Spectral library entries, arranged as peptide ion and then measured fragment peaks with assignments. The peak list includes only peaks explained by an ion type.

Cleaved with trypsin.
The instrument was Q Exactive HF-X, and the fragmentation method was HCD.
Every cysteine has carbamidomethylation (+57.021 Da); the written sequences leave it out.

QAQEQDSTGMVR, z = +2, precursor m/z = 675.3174
101.073 183 a1
172.110 101 a2
175.121 159 y1
182.095 132 b2-H2O
183.079 81 b2-NH3
200.105 173 b2
203.068 38 int(DS)
240.101 47 int(QE-H2O)
258.113 145 int(QE)
274.192 107 y2
310.155 48 b3-H2O
311.139 295 b3-NH3
328.166 87 b3
405.232 40 y3
439.199 59 b4-H2O
440.183 113 b4-NH3
457.209 36 b4
462.254 149 y4
563.306 133 y5
566.760 116 y10-H2O²⁺
650.337 271 y6
666.312 999 precursor-H2O²⁺
682.282 47 b6-H2O
765.366 358 y7
876.394 88 y8-NH3
893.424 305 y8
1004.450 48 y9-H2O
1022.470 307 y9
1133.504 53 y10-NH3
1150.528 159 y10
1221.569 41 y11
Conf.: 0.99

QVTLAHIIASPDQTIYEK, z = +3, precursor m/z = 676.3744
101.073 226 a1
110.073 412 imm. H
129.104 729 y1-H2O
130.088 182 y1-NH3
136.077 280 imm. Y
147.115 467 y1
173.131 302 int(VT-CO)
183.115 478 int(VT-H2O)
185.095 124 int(SP)
200.142 662 a2
201.126 220 int(VT)
210.127 136 b2-H2O
213.090 199 int(PD)
228.137 254 b2
258.148 153 y2-H2O
276.159 162 y2
316.684 999 b6-H2O²⁺
322.194 139 int(LAH)
325.688 163 b6²⁺
341.150 207 int(PDQ)
373.227 644 b7-H2O²⁺
423.241 197 int(TLAH)
429.770 233 b8-H2O²⁺
439.224 420 y3
465.288 226 b9-H2O²⁺
495.301 242 b5-H2O
497.254 800 y8²⁺
540.772 166 y9²⁺
552.311 195 y4
555.281 171 int(PDQTI)
632.360 391 b6-H2O
633.345 431 b6-NH3
650.372 134 b6
653.359 232 y5
745.450 127 b7-H2O
746.430 519 b7-NH3
781.420 256 y6
859.521 290 b8-NH3
896.447 278 y7
900.499 157 y16²⁺
930.556 342 b9-NH3
993.500 816 y8
1017.593 146 b10-NH3
1080.535 422 y9
1151.573 554 y10
1264.663 381 y11
Conf.: 0.99

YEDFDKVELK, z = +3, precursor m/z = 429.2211
102.057 78 imm. E
120.083 278 imm. F
129.104 458 y1-H2O
130.088 145 y1-NH3
136.078 999 imm. Y
147.115 257 y1
242.190 37 y2-H2O
260.200 180 y2
265.121 167 a2
293.117 48 b2
371.236 54 y3-H2O
389.246 43 y3
439.759 82 y7²⁺
488.318 78 y4
497.272 116 y8²⁺
552.789 156 y9-H2O²⁺
561.794 98 y9²⁺
616.411 50 y5
731.443 86 y6
878.517 32 y7
Conf.: 0.99

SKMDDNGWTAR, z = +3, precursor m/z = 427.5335
104.055 999 imm. M
158.095 166 y1-NH3
159.094 376 imm. W
175.122 641 y1
216.137 149 b2
246.159 328 y2
258.636 98 y4-NH3²⁺
347.209 882 y3
533.292 145 y4
Conf.: 0.99

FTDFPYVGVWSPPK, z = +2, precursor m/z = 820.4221
120.083 739 imm. F
129.104 40 y1-H2O
130.088 22 y1-NH3
147.115 54 y1
159.094 24 imm. W
217.084 48 int(TD)
217.137 27 int(FP-CO)
221.131 355 a2
231.116 162 b2-H2O
233.132 86 int(PY-CO)
235.111 118 int(DF-CO)
244.169 99 y2
245.131 25 int(FP)
249.127 316 b2
261.127 116 int(PY)
263.107 29 int(DF)
323.213 42 y3-H2O
336.160 27 a3
341.223 649 y3
346.144 449 b3-H2O
360.198 72 int(PYV)
364.155 864 b3
408.195 22 int(FPY)
417.219 37 int(PYVG)
428.256 209 y4
483.230 259 a4
511.221 63 b4
516.289 64 int(PYVGV)
565.314 173 y10²⁺
614.338 136 y5
638.848 63 y11²⁺
702.371 50 int(PYVGVW)
713.408 52 y6
770.430 319 y7
869.498 162 y8
1032.566 140 y9
1129.618 999 y10
1276.689 96 y11
1391.712 115 y12
Conf.: 0.99

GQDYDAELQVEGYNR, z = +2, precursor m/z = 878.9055
136.078 222 imm. Y
169.063 343 b2-NH3
175.121 193 y1
186.090 712 b2
284.091 287 b3-NH3
289.166 251 y2
301.118 789 b3
509.253 882 y4
638.298 893 y5
737.367 739 y6
865.426 887 y7
978.512 999 y8
1107.556 633 y9
1178.594 620 y10
1293.625 644 y11
1456.692 214 y12
1571.711 282 y13
Conf.: 0.99